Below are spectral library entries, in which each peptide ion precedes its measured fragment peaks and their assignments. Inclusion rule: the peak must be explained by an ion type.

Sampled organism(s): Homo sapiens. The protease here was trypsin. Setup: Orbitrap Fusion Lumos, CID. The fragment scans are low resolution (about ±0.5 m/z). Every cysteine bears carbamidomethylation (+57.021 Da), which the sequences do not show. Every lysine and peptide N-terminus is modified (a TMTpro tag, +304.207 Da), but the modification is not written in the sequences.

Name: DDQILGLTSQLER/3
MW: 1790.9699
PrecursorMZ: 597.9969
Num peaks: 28
175.2 4 y(1)
304.3 24 y(2)
388.7 13 b(4)^2
417.4 16 y(3)
445.3 28 b(5)^2
473.8 35 b(6)^2
509.0 13 y(9)^2
530.3 45 b(7)^2
545.3 13 y(4)
580.9 100 b(8)^2
592.0 55 p-18^3
615.4 31 b(9)-18^2 or y(5)-17
624.5 3 b(9)^2
632.3 35 y(5)
633.3 4 y(5) isotope
663.4 9 b(3)
688.5 9 b(10)^2
733.3 28 y(6)
734.2 5 y(6) isotope
745.0 72 b(11)^2
776.4 23 b(4)
777.3 3 b(4) isotope
809.5 39 b(12)^2
846.4 7 y(7)
889.5 6 b(5)
903.6 29 y(8)
946.5 12 b(6)
1059.7 7 b(7)
Posterior probability: 99%

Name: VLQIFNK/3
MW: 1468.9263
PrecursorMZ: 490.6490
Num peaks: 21
323.4 11 b(3)^2
356.9 37 y(3)^2
379.9 56 b(4)^2
413.4 13 y(4)^2
451.4 25 y(1)
452.5 3 y(1) isotope
453.4 100 b(5)^2
477.4 2 y(5)^2
484.7 43 p-18^3
510.7 19 b(6)^2
517.4 3 b(2)
548.3 8 y(2)-17
565.4 62 y(2)
566.4 7 y(2) isotope
645.4 29 b(3)
646.4 4 b(3) isotope
712.4 16 y(3)
713.4 3 y(3) isotope
758.5 43 b(4)
759.5 9 b(4) isotope
905.5 3 b(5)
Posterior probability: 99%